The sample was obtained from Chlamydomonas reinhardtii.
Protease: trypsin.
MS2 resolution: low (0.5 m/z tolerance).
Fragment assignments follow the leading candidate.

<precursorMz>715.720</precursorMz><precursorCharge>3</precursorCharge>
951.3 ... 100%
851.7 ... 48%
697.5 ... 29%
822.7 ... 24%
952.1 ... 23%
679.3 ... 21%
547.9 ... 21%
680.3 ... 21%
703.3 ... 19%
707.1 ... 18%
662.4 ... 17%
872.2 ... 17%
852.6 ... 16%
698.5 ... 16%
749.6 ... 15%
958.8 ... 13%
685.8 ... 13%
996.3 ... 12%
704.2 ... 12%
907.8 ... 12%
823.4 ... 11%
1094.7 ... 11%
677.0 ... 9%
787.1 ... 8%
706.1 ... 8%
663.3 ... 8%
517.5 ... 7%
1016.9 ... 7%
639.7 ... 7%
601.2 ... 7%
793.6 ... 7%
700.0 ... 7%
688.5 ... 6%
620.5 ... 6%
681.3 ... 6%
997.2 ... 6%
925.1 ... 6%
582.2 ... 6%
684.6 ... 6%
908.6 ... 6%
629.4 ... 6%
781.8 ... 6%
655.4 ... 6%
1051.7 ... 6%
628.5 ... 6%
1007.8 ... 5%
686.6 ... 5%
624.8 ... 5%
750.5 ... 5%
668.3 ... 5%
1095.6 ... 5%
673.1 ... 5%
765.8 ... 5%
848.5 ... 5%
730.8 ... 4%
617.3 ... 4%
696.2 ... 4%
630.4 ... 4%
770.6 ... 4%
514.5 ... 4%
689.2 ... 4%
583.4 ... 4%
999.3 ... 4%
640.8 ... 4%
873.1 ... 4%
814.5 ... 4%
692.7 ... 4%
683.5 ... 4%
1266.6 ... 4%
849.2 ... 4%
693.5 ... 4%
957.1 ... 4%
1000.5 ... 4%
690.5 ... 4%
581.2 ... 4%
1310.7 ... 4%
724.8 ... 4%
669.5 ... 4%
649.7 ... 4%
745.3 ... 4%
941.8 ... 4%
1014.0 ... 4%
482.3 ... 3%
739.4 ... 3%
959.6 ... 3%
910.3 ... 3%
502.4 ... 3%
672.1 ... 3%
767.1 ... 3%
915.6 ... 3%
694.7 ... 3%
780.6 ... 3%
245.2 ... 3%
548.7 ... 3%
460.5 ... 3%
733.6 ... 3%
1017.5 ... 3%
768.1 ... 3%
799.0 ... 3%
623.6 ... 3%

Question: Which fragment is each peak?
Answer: y18 2+ = 951.3 | y15 2+ = 822.7 | y10 2+ = 547.9 | y6-H2O = 662.4 | y16 2+ = 872.2 | y17 2+ = 907.8 | y10 = 1094.7 | b13 2+ = 677.0 | y14 2+ = 787.1 | y7 = 793.6 | y10 13C = 1095.6 | b2 = 245.2

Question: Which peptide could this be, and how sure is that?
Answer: IMSAVALDHLPGFIYVEAAK
Confidence: 99%

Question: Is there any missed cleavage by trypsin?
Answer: Zero missed sites.

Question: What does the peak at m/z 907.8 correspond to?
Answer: The m/z 907.8 peak is y17 2+, meaning the last 17 residues (AVALDHLPGFIYVEAAK), charge 2+.

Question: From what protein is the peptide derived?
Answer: Transcription elongation factor SPT5 (CHLRE_01g031050v5, A8HQJ4), residues 204 to 223.

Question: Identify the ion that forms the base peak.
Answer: The peak at m/z 951.3 comes from y18 2+, that is, the last 18 residues (SAVALDHLPGFIYVEAAK), charge 2+.